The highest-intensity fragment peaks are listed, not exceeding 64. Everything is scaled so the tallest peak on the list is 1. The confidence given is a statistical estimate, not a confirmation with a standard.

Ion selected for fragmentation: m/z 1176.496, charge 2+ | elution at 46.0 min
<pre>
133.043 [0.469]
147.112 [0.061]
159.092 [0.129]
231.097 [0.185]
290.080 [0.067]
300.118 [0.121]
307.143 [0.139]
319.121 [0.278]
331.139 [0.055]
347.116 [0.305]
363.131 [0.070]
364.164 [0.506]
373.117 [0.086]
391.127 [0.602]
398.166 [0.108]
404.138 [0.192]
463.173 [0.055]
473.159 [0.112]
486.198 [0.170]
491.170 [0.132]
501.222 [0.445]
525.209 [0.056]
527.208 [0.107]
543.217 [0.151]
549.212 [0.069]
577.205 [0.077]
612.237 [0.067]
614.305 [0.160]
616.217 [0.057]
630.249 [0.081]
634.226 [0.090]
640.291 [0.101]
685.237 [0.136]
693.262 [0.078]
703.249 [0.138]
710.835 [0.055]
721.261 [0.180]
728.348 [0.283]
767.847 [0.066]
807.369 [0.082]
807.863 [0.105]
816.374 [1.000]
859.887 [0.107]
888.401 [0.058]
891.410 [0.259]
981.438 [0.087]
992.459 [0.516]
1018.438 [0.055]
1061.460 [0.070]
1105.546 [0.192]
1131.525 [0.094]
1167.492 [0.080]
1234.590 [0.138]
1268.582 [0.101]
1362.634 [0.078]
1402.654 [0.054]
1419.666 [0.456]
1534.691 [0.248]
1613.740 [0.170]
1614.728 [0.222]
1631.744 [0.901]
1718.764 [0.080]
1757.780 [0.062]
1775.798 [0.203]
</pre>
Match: TEC(+57.02)WGSPN(+0.98)GQEITYNLHGC(+57.02)K, 90%
Modified residues: carbamidomethylation on C3, deamidation on N8 and carbamidomethylation on C19
Theoretical neutral mass: 2350.9947 Da
Share of listed intensity explained: 90%
Cleavages seen: 18 of 19
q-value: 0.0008
Neutral mass: 2350.977 Da
Residues the ladder does not order: T1-E2
Annotation: y1 at 147.112, y2 at 307.143, y3 at 364.164, y4 at 501.222, y5 at 614.305, y6 at 728.348, y7 at 891.410, y8 at 992.459, y9 at 1105.546, y10 at 1234.590, y11 at 1362.634, y12 at 1419.666, y13 at 1534.691, y13²⁺ at 767.847, y14 at 1631.744, y14²⁺ at 816.374, y15 at 1718.764, y15²⁺ at 859.887, y16 at 1775.798, y16²⁺ at 888.401, y17²⁺ at 981.438, y18²⁺ at 1061.460, b2 at 231.097, b3 at 391.127, b4 at 577.205, b5 at 634.226, b6 at 721.261, y14-H2O at 1613.740, y14-NH3 at 1614.728, y14-H2O²⁺ at 807.369, y14-NH3²⁺ at 807.863, y16-H2O at 1757.780, b3-H2O at 373.117, b5-H2O at 616.217, b6-H2O at 703.249, a3 at 363.131, a4 at 549.212, a6 at 693.262, parent-H2O²⁺ at 1167.492, int(EC(+57.02)) at 290.080, int(SPN(+0.98)) at 300.118, int(C(+57.02)W-CO) at 319.121, int(WGS) at 331.139, int(C(+57.02)W) at 347.116, int(PN(+0.98)GQ) at 398.166, int(C(+57.02)WG) at 404.138, int(C(+57.02)WGS) at 491.170, int(PN(+0.98)GQE) at 527.208, int(PN(+0.98)GQEI) at 640.291, imm(C(cam)) at 133.043, imm(W) at 159.092

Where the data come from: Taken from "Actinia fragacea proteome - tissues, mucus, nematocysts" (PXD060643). The sample material stems from Actinia fragacea. Recorded for this sample: material: nematocysts; extract: SDT buffer protein extract, trypsin digest. Protease used: trypsin. Run on Q Exactive HF.